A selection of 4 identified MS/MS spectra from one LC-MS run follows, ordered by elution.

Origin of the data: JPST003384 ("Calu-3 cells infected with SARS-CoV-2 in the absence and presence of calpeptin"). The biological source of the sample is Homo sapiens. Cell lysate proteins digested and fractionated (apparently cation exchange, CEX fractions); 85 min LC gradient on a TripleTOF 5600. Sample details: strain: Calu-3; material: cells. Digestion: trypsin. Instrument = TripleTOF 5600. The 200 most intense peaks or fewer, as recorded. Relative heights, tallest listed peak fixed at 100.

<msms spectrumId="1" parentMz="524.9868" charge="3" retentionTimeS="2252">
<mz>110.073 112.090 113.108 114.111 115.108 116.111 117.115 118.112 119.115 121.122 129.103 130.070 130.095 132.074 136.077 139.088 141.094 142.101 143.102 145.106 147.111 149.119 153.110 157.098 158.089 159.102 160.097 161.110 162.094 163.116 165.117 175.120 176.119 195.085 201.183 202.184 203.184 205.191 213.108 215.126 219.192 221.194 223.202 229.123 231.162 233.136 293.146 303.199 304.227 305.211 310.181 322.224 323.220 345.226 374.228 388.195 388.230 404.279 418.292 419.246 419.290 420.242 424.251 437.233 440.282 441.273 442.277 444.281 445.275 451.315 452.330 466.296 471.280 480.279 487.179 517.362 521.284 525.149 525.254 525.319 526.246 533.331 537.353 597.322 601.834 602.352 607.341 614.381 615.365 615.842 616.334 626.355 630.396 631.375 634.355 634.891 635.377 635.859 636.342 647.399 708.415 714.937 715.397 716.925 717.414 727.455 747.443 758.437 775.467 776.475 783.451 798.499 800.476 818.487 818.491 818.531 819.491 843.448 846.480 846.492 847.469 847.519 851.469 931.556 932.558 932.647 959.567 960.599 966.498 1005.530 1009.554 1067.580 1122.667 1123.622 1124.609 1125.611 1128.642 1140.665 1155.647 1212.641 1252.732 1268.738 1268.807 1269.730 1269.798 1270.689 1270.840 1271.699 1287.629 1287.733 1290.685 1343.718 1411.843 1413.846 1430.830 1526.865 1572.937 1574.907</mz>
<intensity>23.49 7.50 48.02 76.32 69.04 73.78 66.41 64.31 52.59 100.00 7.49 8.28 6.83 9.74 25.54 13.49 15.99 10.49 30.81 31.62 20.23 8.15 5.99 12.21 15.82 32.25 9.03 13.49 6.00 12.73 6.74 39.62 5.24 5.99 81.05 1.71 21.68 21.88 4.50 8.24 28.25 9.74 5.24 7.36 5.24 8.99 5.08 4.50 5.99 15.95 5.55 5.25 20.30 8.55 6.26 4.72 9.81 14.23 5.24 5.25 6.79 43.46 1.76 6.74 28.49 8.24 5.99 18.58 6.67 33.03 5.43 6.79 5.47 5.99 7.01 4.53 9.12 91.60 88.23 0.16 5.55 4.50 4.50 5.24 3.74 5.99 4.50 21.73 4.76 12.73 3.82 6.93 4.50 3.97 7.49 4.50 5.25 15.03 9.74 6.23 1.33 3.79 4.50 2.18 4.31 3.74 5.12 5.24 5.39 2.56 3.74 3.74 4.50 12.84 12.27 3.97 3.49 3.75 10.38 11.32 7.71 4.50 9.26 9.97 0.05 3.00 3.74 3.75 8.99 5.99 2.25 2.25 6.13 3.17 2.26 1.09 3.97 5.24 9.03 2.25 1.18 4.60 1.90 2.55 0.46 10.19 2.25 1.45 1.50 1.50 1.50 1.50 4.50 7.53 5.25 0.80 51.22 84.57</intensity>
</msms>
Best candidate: [iTRAQ8plex]-RWQAIYK[iTRAQ8plex]
Match confidence: 0.90
Peaks accounted for:
* 451.315 = y1+
* 614.381 = y2+
* 727.455 = y3+
* 798.499 = y4+
* 231.162 = b1++
* 647.399 = b2+
* 775.467 = b3+
* 388.230 = b3++
* 846.492 = b4+
* 959.567 = b5+
* 758.437 = b3-NH3+
* 471.280 = b5-H2O++
* 818.491 = a4+
* 136.077 = Imm-Y
* 305.211 = cleaved tag
* 113.108 = tag reporter
* 114.111 = tag reporter
* 115.108 = tag reporter
* 116.111 = tag reporter
* 117.115 = tag reporter
* 118.112 = tag reporter
* 119.115 = tag reporter
* 121.122 = tag reporter
* 776.475 = b3+ isotope
* 819.491 = a4+ isotope

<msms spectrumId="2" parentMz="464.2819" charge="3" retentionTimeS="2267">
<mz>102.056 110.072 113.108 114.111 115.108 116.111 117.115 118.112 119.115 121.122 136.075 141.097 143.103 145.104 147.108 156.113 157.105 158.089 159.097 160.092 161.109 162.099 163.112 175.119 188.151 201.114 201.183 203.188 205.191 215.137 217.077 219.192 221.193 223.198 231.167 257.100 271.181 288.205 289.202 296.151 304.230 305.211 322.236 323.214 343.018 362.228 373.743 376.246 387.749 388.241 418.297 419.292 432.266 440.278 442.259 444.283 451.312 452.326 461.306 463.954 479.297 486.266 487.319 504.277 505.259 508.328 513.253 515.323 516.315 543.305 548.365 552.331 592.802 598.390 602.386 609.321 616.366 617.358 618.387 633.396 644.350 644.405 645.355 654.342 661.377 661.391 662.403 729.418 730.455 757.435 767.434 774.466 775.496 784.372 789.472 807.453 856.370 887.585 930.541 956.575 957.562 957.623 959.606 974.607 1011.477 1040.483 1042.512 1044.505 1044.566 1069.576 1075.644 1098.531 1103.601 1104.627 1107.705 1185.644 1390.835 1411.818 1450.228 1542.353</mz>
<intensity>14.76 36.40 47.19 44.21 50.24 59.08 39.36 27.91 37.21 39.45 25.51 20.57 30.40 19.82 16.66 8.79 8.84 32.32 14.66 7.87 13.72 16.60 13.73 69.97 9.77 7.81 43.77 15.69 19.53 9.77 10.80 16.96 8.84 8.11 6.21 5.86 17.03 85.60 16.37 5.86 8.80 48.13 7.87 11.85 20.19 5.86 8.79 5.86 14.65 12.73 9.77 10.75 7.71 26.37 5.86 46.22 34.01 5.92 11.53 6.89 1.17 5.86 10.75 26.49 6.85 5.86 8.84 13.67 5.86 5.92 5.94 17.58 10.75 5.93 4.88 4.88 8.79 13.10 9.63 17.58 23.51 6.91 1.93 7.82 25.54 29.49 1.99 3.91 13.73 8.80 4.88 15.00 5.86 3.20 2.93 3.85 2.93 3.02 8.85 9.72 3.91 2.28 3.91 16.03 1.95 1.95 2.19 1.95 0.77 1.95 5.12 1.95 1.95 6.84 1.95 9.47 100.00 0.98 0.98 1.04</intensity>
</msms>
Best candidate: [iTRAQ8plex]-RAEIISEIR
Match confidence: 0.99
Peaks accounted for:
* 175.119 = y1+
* 288.205 = y2+
* 504.277 = y4+
* 617.358 = y5+
* 730.455 = y6+
* 930.541 = y8+
* 461.306 = b1+
* 661.391 = b3+
* 774.466 = b4+
* 387.749 = b4++
* 444.283 = b5++
* 974.607 = b6+
* 552.331 = b7++
* 158.089 = y1-NH3+
* 271.181 = y2-NH3+
* 486.266 = y4-H2O+
* 515.323 = b2-NH3+
* 956.575 = b6-H2O+
* 957.562 = b6-NH3+
* 543.305 = b7-H2O++
* 633.396 = a3+
* 1390.835 = precursor+
* 102.056 = Imm-E
* 305.211 = cleaved tag
* 113.108 = tag reporter
* 114.111 = tag reporter
* 115.108 = tag reporter
* 116.111 = tag reporter
* 117.115 = tag reporter
* 118.112 = tag reporter
* 119.115 = tag reporter
* 121.122 = tag reporter

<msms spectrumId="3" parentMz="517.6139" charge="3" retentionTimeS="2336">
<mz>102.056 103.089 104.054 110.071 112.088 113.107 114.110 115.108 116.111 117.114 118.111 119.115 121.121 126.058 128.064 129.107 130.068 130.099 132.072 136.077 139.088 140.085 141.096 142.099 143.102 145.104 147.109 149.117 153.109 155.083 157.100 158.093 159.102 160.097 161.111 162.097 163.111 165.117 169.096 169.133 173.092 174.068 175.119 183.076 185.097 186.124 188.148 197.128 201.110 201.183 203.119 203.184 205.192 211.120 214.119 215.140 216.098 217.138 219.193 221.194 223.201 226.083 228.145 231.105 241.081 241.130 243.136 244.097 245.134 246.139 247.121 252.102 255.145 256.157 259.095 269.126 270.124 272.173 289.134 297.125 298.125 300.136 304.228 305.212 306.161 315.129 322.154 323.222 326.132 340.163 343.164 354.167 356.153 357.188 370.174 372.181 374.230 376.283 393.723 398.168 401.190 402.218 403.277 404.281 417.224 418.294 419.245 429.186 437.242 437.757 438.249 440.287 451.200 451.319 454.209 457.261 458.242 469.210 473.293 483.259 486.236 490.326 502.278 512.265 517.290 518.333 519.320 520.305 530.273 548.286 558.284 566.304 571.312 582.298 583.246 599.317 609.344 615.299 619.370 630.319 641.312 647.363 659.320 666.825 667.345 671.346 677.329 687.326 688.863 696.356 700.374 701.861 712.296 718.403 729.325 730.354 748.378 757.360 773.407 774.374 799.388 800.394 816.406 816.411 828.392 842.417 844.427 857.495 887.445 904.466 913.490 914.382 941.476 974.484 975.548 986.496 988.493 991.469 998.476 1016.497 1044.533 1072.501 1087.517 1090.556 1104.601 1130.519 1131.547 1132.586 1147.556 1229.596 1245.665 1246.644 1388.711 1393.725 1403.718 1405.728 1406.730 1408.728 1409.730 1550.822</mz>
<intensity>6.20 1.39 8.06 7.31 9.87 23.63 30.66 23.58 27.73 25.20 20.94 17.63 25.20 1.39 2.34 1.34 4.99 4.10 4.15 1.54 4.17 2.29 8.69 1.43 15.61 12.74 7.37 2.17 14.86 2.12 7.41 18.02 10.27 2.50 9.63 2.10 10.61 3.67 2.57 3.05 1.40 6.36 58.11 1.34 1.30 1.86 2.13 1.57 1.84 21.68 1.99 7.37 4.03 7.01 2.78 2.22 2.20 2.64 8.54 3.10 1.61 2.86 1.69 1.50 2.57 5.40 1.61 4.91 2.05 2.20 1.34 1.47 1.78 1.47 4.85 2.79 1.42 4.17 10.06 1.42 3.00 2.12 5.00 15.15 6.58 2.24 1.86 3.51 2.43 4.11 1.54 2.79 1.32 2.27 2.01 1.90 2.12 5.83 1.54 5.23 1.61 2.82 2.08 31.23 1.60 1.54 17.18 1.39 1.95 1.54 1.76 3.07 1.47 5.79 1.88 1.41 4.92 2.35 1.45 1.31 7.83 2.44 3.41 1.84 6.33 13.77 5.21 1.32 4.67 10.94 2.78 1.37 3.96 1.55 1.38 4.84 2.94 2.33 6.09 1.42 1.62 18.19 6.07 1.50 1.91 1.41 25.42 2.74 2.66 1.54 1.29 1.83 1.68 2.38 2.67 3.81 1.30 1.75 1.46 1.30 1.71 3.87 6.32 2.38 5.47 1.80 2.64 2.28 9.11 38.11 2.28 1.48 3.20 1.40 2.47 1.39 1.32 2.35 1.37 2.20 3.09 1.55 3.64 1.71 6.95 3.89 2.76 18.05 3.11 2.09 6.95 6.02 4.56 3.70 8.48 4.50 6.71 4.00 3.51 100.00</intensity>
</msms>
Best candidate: [iTRAQ8plex]-VNEAREELMR
Match confidence: 0.99
Peaks accounted for:
* 175.119 = y1+
* 306.161 = y2+
* 419.245 = y3+
* 548.286 = y4+
* 677.329 = y5+
* 417.224 = y6++
* 904.466 = y7+
* 1147.556 = y9+
* 404.281 = b1+
* 647.363 = b3+
* 718.403 = b4+
* 437.757 = b5++
* 502.278 = b6++
* 1132.586 = b7+
* 1245.665 = b8+
* 688.863 = b9++
* 158.093 = y1-NH3+
* 289.134 = y2-NH3+
* 402.218 = y3-NH3+
* 530.273 = y4-H2O+
* 659.320 = y5-H2O+
* 816.406 = y6-NH3+
* 887.445 = y7-NH3+
* 1016.497 = y8-NH3+
* 1130.519 = y9-NH3+
* 558.284 = b7-NH3++
* 376.283 = a1+
* 490.326 = a2+
* 619.370 = a3+
* 1104.601 = a7+
* 1550.822 = precursor+
* 315.129 = internal-NEA
* 357.188 = internal-EAR
* 102.056 = Imm-E
* 104.054 = Imm-M
* 112.088 = Imm-R-NH3
* 305.212 = cleaved tag
* 113.107 = tag reporter
* 114.110 = tag reporter
* 115.108 = tag reporter
* 116.111 = tag reporter
* 117.114 = tag reporter
* 118.111 = tag reporter
* 119.115 = tag reporter
* 121.121 = tag reporter

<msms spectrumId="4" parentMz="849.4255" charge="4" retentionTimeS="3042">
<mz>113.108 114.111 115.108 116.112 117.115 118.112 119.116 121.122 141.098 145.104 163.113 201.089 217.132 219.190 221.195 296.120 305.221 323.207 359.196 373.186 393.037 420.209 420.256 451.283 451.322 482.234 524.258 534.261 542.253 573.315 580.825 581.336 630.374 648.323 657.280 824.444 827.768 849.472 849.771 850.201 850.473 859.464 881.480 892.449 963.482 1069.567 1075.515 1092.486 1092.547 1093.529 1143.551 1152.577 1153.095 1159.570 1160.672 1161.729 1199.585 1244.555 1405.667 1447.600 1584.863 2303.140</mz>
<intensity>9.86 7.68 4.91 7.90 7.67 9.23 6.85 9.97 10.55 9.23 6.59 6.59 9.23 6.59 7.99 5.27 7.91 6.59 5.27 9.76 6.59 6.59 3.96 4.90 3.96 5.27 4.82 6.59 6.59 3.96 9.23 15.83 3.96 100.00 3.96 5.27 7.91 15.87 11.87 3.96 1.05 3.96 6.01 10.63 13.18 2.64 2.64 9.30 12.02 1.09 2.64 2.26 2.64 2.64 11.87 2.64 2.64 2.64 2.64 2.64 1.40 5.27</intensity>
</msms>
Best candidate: [iTRAQ8plex]-DGGNPFAEPSELDNPFQDPAVIQHRPSR
Match confidence: 0.90
Peaks accounted for:
* 1160.672 = y10+
* 580.825 = y10++
* 824.444 = y14++
* 881.480 = y15++
* 2303.140 = y20+
* 648.323 = b4+
* 892.449 = b6+
* 963.482 = b7+
* 1092.547 = b8+
* 1405.667 = b11+
* 1143.551 = y20-NH3++
* 1075.515 = b8-NH3+
* 201.089 = internal-AE
* 373.186 = internal-PFQ
* 113.108 = tag reporter
* 114.111 = tag reporter
* 115.108 = tag reporter
* 116.112 = tag reporter
* 117.115 = tag reporter
* 118.112 = tag reporter
* 119.116 = tag reporter
* 121.122 = tag reporter